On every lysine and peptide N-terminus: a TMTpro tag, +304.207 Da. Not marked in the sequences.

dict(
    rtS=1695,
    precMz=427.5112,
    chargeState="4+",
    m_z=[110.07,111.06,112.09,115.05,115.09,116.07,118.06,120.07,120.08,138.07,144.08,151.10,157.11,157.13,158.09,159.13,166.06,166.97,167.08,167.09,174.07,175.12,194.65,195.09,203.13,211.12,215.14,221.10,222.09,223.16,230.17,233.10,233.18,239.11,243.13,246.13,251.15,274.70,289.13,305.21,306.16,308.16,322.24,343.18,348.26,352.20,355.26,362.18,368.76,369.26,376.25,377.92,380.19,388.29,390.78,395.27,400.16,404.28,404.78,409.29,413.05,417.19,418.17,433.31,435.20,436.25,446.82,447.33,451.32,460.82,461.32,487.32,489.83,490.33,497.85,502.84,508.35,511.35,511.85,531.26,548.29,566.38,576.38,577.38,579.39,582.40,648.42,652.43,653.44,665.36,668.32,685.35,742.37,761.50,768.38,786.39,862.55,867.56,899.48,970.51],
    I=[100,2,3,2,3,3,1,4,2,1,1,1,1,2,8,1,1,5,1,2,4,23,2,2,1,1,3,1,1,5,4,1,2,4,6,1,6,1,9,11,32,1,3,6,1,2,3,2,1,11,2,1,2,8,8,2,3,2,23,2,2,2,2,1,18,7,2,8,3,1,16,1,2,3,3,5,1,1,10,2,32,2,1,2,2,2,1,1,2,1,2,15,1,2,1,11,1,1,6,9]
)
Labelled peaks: 110.07 Imm-H | 112.09 Imm-R-NH3 | 157.11 y1-H2O | 158.09 y1-NH3 | 175.12 y1 | 211.12 internal TH-CO | 215.14 internal LT | 221.10 internal TH-H2O | 223.16 internal HL-CO | 239.11 internal TH | 243.13 internal LE | 251.15 internal HL | 289.13 y2-NH3 | 305.21 tag ion | 306.16 y2 | 343.18 y5++ | 352.20 internal LTH | 362.18 internal HLE-H2O | 369.26 b1++ | 380.19 internal HLE | 404.78 b2++ | 417.19 y3-H2O | 418.17 y3-NH3 | 435.20 y3 | 461.32 b3++ | 502.84 b4-H2O++ | 511.85 b4++ | 531.26 y4-NH3 | 548.29 y4 | 668.32 y5-NH3 | 685.35 y5 | 768.38 y6-H2O | 786.39 y6 | 899.48 y7 | 970.51 y8
Possible identities:
1) KALTHLEMR	99%
Formula: C63[13C]14H133N17[15N]4O19S
Mass error: -0.1 ppm
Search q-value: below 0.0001
Protein: Metastasis-associated protein MTA2 (MTA2, O94776)
Protein positions: 618-626
Protein's organism: Homo sapiens
Observed mass: 1706.016 Da
Residues the ladder does not order: none

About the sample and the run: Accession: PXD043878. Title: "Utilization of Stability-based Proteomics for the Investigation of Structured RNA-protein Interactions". This sample is of Homo sapiens origin. Conditions of this sample: strain: LNCaP; material: nuclear lysate. The digestion used trypsin. Instrument: Orbitrap Exploris 480, HCD.